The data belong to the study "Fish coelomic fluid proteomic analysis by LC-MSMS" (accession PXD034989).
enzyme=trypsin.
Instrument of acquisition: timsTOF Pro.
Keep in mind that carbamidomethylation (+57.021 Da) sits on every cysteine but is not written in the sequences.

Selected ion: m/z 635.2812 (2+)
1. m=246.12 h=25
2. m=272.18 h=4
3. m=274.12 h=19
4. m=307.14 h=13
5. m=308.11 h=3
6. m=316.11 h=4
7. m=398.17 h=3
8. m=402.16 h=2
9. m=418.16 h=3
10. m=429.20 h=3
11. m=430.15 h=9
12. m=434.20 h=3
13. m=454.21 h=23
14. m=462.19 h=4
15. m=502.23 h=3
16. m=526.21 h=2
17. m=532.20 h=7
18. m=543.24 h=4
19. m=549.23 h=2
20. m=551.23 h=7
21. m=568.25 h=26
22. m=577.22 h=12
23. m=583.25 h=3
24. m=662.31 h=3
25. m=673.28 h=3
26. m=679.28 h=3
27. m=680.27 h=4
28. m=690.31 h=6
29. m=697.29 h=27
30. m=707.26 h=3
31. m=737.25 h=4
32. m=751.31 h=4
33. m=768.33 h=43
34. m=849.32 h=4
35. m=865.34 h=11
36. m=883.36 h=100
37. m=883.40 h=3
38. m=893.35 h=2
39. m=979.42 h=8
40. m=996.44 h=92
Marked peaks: 307.14 [y2]; 454.21 [y3]; 568.25 [y4]; 697.29 [y5]; 768.33 [y6]; 883.36 [y7]; 996.44 [y8]; 274.12 [b2]; 502.23 [b4]; 551.23 [y4-NH3]; 679.28 [y5-H2O]; 680.27 [y5-NH3]; 751.31 [y6-NH3]; 865.34 [y7-H2O]; 979.42 [y8-NH3]; 583.25 [y9-NH3++]; 246.12 [a2]; 308.11 [int(FC)]; 316.11 [int(DAE)]; 429.20 [int(IDAE)]; 430.15 [int(DAEN)]; 462.19 [int(AENF)]
Sequence: SWIDAENFCK
Confidence in the match: 0.99
PTMs: only the fixed ones
Formula: C56H80N14O18S
Monoisotopic mass: 1268.5496 Da
Error: -1.4 ppm
Matched intensity: 86%
Bonds covered: 7 of 9